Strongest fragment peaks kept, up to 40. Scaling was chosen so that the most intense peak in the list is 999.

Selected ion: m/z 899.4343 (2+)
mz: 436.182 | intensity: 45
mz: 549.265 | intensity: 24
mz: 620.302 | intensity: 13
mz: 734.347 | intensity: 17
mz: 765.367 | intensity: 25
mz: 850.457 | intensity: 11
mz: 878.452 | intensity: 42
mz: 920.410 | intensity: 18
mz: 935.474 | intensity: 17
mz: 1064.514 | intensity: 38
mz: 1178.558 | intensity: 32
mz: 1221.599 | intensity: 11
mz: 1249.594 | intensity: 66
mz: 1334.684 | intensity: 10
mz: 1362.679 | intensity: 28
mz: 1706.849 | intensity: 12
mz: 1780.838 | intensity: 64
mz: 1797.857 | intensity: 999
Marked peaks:
  436.182 y3
  549.265 y4
  620.302 y5
  734.347 y6
  920.410 y8
  765.367 b6
  878.452 b7
  935.474 b8
  1064.514 b9
  1178.558 b10
  1249.594 b11
  1362.679 b12
  850.457 a7
  1221.599 a11
  1334.684 a12
  1797.857 precursor
Best hit: RVVC[Carbamidomethyl]SYLGENALC[Carbamidomethyl]EK, probability 99%
Intensity explained: 95%
Bond coverage: 7 of 14
Stretches of unproven order: R1-Y6, C13-K15

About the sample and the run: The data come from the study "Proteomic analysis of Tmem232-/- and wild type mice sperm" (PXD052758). Origin (species): Mus musculus. The sample was digested using trypsin. Measurements were performed with timsTOF Pro as the instrument. Charge deconvolution was applied to those fragments whose charge was readable.